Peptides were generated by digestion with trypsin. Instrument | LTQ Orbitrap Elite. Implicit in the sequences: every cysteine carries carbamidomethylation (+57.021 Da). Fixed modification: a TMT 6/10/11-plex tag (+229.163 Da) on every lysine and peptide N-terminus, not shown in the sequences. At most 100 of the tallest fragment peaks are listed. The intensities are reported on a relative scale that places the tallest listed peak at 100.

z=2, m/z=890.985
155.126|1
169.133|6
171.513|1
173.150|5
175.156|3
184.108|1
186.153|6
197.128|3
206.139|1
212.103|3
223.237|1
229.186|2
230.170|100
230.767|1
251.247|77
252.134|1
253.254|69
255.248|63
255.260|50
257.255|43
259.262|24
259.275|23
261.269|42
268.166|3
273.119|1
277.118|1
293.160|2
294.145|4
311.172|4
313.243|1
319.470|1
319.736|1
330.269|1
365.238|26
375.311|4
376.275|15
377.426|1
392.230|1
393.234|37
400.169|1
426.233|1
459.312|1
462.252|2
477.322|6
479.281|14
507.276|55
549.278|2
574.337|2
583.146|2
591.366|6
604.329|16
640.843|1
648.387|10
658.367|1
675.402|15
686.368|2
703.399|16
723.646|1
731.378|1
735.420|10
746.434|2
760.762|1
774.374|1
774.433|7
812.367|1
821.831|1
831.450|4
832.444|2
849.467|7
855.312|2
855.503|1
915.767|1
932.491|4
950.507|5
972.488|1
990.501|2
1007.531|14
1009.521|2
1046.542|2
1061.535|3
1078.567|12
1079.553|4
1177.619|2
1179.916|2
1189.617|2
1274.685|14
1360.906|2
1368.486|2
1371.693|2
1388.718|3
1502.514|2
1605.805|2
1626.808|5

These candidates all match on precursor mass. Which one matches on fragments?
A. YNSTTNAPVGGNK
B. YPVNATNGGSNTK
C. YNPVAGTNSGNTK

C, peptide YNPVAGTNSGNTK. b and y ions matched: 6 for A, 11 for B and 18 for C.

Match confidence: high, 99%
Annotated peaks: 230.17 tag ion; 268.17 int PVA; 273.12 int GTN; 311.17 int NPV; 365.24 a1; 376.28 y1; 393.23 b1; 426.23 int PVAGT; 459.31 y2-H2O; 477.32 y2; 479.28 a2; 507.28 b2; 574.34 y3-NH3; 591.37 y3; 604.33 b3; 648.39 y4; 675.40 a4; 686.37 b4-NH3; 703.40 b4; 735.42 y5; 746.43 a5; 774.43 b5; 831.45 b6; 832.44 y6-NH3; 849.47 y6; 950.51 y7; 990.50 y8-NH3; 1007.53 y8; 1046.54 b8; 1061.54 y9-NH3; 1078.57 y9; 1274.69 y11; 1371.69 y12-NH3; 1388.72 y12